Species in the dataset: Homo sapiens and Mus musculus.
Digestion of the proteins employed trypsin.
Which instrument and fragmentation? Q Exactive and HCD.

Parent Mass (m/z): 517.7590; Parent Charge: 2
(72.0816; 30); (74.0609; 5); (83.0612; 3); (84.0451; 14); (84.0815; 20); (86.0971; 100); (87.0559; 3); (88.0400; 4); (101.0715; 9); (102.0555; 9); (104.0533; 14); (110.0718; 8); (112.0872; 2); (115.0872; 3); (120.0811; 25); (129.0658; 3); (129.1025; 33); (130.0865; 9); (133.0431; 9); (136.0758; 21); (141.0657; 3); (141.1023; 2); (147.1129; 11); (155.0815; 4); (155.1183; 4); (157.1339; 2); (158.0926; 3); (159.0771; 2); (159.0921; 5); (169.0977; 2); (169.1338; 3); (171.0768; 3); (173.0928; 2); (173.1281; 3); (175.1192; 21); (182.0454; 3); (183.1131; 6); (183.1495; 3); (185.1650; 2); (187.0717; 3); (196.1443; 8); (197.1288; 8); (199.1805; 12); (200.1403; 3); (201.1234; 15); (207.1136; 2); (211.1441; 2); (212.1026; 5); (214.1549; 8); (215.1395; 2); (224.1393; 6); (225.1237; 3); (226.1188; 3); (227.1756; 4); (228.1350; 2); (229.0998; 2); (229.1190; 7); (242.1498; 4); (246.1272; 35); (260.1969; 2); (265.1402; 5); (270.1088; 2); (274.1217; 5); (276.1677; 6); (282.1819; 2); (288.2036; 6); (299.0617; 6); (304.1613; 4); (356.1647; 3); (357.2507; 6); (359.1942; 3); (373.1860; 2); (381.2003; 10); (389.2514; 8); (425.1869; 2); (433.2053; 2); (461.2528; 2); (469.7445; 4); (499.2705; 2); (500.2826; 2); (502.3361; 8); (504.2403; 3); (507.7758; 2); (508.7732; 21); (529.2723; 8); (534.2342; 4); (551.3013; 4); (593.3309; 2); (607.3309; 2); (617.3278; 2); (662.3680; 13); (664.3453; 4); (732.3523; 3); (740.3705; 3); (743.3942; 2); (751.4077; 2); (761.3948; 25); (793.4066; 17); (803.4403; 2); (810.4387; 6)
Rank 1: C[+57.0215]LPGFLGDR (fairly high)
PTMs: carbamidomethylation on C1; Share of listed intensity explained: 33%; Bonds covered: 4 of 8; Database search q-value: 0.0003; Observed mass: 1033.503 Da
Labelled peaks:
m/z 86.10: immonium L/I
m/z 246.13: a2
m/z 761.39: y7
m/z 120.08: immonium F
m/z 175.12: y1
m/z 381.20: y7++
m/z 133.04: a1
m/z 274.12: b2
m/z 88.04: immonium D
m/z 664.35: y6
m/z 304.16: y5++
m/z 158.09: y1-NH3
m/z 743.39: y7-H2O
m/z 112.09: immonium R-NH3
m/z 433.21: internal-FLGD